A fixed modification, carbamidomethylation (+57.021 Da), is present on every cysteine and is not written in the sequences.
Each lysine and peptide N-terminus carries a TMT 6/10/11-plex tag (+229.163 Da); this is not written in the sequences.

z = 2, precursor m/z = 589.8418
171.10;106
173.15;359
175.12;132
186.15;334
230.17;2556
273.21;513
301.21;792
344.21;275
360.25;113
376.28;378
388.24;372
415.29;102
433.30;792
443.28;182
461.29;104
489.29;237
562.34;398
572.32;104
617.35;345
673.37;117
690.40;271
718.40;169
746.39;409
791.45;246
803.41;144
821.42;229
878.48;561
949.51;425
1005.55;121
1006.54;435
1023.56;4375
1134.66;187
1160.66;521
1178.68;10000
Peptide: ASTQEGK
Probability correct: 99%
Could also be: n/a
Formula: C44[13C]8H89N11[15N]2O17
Calculated monoisotopic mass: 1177.6708 Da
Mass error: -1.5 ppm
Backbone bonds with an ion: 6 of 6
Source protein: Poly(3-hydroxyalkanoate) polymerase subunit PhaC (phaC, P23608)
Taxon: Cupriavidus necator
Termini: one end was not made by the enzyme
Order not fixed by the main ion series: none
Annotation:
171.10;106 <n/a>
173.15;359 <n/a>
175.12;132 <n/a>
186.15;334 <n/a>
230.17;2556 <cleaved tag>
273.21;513 <a1+>
301.21;792 <b1+>
344.21;275 <n/a>
360.25;113 <a2+>
376.28;378 <y1+>
388.24;372 <b2+>
415.29;102 <y2-H2O+>
433.30;792 <y2+>
443.28;182 <n/a>
461.29;104 <a3+>
489.29;237 <b3+>
562.34;398 <y3+>
572.32;104 <n/a>
617.35;345 <b4+>
673.37;117 <y4-NH3+>
690.40;271 <y4+>
718.40;169 <a5+>
746.39;409 <b5+>
791.45;246 <y5+>
803.41;144 <b6+>
821.42;229 <n/a>
878.48;561 <y6+>
949.51;425 <n/a>
1005.55;121 <n/a>
1006.54;435 <n/a>
1023.56;4375 <n/a>
1134.66;187 <n/a>
1160.66;521 <n/a>
1178.68;10000 <p+>

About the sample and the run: Sample organism: Cupriavidus necator H16. Proteolytic enzyme: trypsin. Instrument for these spectra: Q Exactive. Fragments with a clear isotope pattern were recalculated as singly charged ions.